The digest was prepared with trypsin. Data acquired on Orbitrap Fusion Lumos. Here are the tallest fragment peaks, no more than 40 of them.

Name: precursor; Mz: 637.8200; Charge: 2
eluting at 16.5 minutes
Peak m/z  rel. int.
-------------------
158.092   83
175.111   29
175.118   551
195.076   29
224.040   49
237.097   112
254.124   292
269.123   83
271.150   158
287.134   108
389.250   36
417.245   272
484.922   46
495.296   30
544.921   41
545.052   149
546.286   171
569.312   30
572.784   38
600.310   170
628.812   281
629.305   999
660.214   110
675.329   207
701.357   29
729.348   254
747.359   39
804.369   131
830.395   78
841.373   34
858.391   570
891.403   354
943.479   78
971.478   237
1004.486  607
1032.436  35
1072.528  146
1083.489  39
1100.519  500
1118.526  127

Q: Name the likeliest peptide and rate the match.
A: NRLSEEEIER, very strong

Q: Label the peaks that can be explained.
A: 175.118 [y1], 417.245 [y3], 546.286 [y4], 675.329 [y5], 804.369 [y6], 891.403 [y7], 1004.486 [y8], 271.150 [b2], 600.310 [b5], 729.348 [b6], 858.391 [b7], 971.478 [b8], 1100.519 [b9], 158.092 [y1-NH3], 287.134 [y2-NH3], 254.124 [b2-NH3], 841.373 [b7-NH3], 1083.489 [b9-NH3], 701.357 [a6], 830.395 [a7], 943.479 [a8], 1072.528 [a9], 628.812 [precursor-H2O²⁺], 629.305 [precursor-NH3²⁺]

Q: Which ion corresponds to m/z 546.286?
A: The peak at m/z 546.286 belongs to y4, i.e. the last 4 residues (EIER), charge 1+.